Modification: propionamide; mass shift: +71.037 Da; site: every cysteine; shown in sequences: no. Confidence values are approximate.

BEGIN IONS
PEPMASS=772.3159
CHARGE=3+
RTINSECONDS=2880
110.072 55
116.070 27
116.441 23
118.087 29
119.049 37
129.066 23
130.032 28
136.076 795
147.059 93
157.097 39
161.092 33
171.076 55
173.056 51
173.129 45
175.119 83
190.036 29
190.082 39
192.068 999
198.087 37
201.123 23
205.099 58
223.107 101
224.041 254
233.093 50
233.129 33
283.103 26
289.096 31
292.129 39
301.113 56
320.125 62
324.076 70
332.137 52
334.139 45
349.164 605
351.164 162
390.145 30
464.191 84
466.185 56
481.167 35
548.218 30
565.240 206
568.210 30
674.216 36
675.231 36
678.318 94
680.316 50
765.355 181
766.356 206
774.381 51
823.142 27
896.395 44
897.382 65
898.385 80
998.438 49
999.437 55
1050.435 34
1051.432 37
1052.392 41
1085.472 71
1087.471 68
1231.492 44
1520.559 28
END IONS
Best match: N[Deamidated]GQTNCYQSYSTMSITDCR (confidence 90%)
Modifications: deamidation on N1
Chemical formula: C92H143N27O37S3
Monoisotopic mass: 2313.9300 Da
Mass error: -1.8 ppm
Cleavages seen: 9 of 18
Organism: Bos taurus
Order not shown by the fragments: N1-G2, T4-T12
Fragment annotation: 175.119 (y(1)); 349.164 (y(2)); 464.191 (y(3)); 565.240 (y(4)); 678.318 (y(5)); 765.355 (y(6)); 896.395 (y(7)); 173.056 (b(2)); 301.113 (b(3)); 332.137 (y(2)-NH3); 548.218 (y(4)-NH3); 283.103 (b(3)-H2O); 320.125 (internal STM); 390.145 (internal TNC); 136.076 (immonium Y)

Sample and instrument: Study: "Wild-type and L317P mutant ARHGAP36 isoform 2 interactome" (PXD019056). Derived from Mus musculus. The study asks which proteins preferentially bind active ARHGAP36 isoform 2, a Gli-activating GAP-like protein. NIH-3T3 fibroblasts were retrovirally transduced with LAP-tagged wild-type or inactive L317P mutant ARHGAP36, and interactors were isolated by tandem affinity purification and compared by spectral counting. Recorded for this sample: strain: NIH-3T3; material: fibroblast cells; treatment: retroviral transduction of ARHGAP36-LAP; time: 24 hours after transduction; medium: DMEM with 10% calf serum; extract: LAP tandem affinity purification (anti-GFP and S-protein beads), on-bead digest. The peptides result from digestion with trypsin.